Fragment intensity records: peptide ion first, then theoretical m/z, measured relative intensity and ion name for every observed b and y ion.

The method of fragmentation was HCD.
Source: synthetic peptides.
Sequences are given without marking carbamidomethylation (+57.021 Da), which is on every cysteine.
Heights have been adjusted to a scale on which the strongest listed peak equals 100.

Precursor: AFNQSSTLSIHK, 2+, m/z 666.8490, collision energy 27
147.113	15	y1
219.113	34	b2
284.172	32	y2
333.156	21	b3
397.256	11	y3
461.214	10	b4
484.288	26	y4
548.246	8	b5
557.796	84	y10(2+)
597.372	11	y5
631.330	24	y11(2+)
698.420	15	y6
785.452	46	y7
872.484	100	y8
1000.542	35	y9
1114.585	43	y10
1186.585	8	b11

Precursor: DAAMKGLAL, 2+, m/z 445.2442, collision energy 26
132.102	77	y1
187.071	73	b2
203.139	25	y2
258.108	28	b3
316.694	3	y6(2+)
352.212	3	y7(2+)
389.149	5	b4
501.340	17	y5
574.265	8	b6
632.380	48	y6
687.349	34	b7
703.417	100	y7
758.387	43	b8

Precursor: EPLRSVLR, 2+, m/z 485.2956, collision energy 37
175.119	42	y1
288.203	6	y2
315.706	3	y5(2+)
372.248	3	y6(2+)
387.271	5	y3
420.774	100	y7(2+)
474.303	29	y4
496.288	2	b4
583.320	2	b5
682.388	6	b6
795.472	6	b7

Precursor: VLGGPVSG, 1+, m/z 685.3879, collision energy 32
163.071	4	y2
213.160	15	b2
262.140	5	y3
270.181	5	b3
327.203	17	b4
359.193	100	y4
416.214	25	y5
424.255	44	b5
473.235	19	y6
523.324	27	b6
586.320	12	y7
610.356	8	b7

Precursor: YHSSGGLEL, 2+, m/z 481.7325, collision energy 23
132.102	61	y1
261.145	11	y2
301.130	6	b2
351.664	10	b7(2+)
388.162	2	b3
416.185	17	b8(2+)
475.194	1	b4
532.215	2	b5
589.237	27	b6
702.321	79	b7
831.363	100	b8

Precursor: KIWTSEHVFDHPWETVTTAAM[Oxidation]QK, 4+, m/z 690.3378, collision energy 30
147.113	10	y1
275.171	2	y2
422.207	5	y3
441.727	10	b7(2+)
493.244	20	y4
555.272	7	b13(3+)
564.281	29	y5
598.286	10	b14(3+)
622.309	5	b10(2+)
626.301	34	y16(3+)
631.969	17	b15(3+)
665.329	37	y6
689.837	20	y12(2+)
690.838	100	b11(2+)
766.376	46	y7
832.404	10	b13(2+)
839.722	5	y21(3+)
865.445	12	y8
889.414	5	y15(2+)
896.926	10	b14(2+)
938.949	29	y16(2+)
947.450	20	b15(2+)
966.492	10	y9
1095.535	15	y10
1243.611	10	b10

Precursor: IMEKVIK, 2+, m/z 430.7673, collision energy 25
147.113	16	y1
245.132	18	b2
260.197	5	y2
359.265	5	y3
374.174	2	b3
374.225	22	y6(2+)
487.360	9	y4
502.269	2	b4
601.338	17	b5
616.403	84	y5
714.422	14	b6
747.443	100	y6